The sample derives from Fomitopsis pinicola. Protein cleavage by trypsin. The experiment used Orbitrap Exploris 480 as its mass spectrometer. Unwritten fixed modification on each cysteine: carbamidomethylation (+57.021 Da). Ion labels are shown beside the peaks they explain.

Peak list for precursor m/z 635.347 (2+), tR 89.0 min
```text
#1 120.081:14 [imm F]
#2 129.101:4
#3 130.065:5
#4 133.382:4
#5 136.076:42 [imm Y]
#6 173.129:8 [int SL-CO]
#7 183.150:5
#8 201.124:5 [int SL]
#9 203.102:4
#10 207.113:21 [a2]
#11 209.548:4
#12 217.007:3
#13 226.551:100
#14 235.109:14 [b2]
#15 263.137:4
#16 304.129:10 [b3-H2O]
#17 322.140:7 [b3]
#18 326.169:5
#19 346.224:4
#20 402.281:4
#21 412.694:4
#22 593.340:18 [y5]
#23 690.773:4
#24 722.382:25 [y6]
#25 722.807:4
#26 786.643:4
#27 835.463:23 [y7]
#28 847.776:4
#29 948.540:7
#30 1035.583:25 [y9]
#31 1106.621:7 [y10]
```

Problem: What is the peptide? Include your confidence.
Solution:
#1 YASLLEGFLTR: 99%

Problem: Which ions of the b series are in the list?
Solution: b2 and b3.

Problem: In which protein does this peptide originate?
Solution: AMP-dependent synthetase/ligase domain-containing protein (FOMPIDRAFT_1023925, S8FPD4, Fomitopsis schrenkii), residues 393 to 403.